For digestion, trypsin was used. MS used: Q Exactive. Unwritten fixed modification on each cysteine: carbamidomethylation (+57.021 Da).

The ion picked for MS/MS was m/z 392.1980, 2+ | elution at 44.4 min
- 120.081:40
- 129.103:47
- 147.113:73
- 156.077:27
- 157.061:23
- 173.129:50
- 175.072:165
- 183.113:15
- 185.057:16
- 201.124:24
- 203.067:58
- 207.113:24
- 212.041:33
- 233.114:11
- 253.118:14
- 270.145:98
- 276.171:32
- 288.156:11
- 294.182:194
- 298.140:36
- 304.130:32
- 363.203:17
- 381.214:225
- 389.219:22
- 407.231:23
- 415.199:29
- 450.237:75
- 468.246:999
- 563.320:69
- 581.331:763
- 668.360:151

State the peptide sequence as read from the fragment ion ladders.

The precursor ion (m/z 392.1980, charge 2+) has a neutral mass of 782.381 Da.

y ladder (C-terminus first), start = water + proton (19.018):
y1 147.113: +128.095 = K
y2 294.182: +147.069 = F
y3 381.214: +87.032 = S
y4 468.246: +87.032 = S
y5 581.331: +113.085 = L/I
y6 668.360: +87.029 = S
Whole peptide (MH+) minus the last y ion: 115.03 = D

DSLSSFK, calculated mass 782.381 Da, is the peptide that was matched. The mass differences alone cannot distinguish L from I.

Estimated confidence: 99%
Annotated peaks: 147.11: y1+, 294.18: y2+, 381.21: y3+, 468.25: y4+, 581.33: y5+, 668.36: y6+, 203.07: b2+, 129.10: y1-H2O+, 276.17: y2-H2O+, 363.20: y3-H2O+, 450.24: y4-H2O+, 563.32: y5-H2O+, 185.06: b2-H2O+, 298.14: b3-H2O+, 175.07: a2+, 288.16: a3+, 173.13: int(SL-CO), 183.11: int(SL-H2O), 201.12: int(SL), 120.08: imm(F)